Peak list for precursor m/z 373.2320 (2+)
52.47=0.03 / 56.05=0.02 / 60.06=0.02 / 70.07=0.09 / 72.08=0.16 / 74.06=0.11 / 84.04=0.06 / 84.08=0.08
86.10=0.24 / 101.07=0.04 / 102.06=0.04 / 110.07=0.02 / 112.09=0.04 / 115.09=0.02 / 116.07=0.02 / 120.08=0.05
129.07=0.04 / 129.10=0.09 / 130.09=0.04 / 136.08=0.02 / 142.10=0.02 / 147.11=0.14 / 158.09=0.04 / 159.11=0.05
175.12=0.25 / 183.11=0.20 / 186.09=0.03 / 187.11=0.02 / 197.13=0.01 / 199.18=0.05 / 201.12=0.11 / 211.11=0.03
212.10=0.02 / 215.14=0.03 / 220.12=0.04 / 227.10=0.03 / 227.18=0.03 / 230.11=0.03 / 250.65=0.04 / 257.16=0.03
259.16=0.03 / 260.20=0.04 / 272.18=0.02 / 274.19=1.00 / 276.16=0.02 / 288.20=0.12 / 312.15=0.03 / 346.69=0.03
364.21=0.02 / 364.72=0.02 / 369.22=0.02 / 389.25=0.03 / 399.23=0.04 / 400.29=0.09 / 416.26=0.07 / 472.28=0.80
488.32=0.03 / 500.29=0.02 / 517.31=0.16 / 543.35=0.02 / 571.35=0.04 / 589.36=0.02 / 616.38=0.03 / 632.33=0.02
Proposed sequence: LSAVSLR, probability 0.30; or SLGLTVR, probability 0.15
Measured neutral mass: 744.449 Da
Explained peaks (top candidate):
m/z 175.12: y1
m/z 86.10: immonium L/I
m/z 183.11: b2-H2O
m/z 72.08: immonium V
m/z 288.20: y2
m/z 201.12: b2
m/z 158.09: y1-NH3
m/z 571.35: b6
m/z 112.09: immonium R-NH3
m/z 543.35: a6
m/z 364.72: precursor-NH3(2+)
Likely interfering peptide: AGGAVLTR, 2+, precursor 372.72. Ions: b2 129.07, b3 186.09, y2 276.16, y3 389.25, y4 488.32, y6 616.38

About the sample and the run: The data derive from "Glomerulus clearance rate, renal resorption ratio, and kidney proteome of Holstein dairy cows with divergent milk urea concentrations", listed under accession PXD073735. Sample organism: Bos taurus. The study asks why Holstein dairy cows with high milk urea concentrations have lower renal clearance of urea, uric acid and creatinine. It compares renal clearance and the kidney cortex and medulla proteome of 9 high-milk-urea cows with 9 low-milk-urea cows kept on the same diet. Conditions of this sample: strain: German Holstein; material: kidney cortex and medulla; medium: total mixed ration, 15% crude protein. enzyme=trypsin. MS/MS acquired on Q Exactive HF.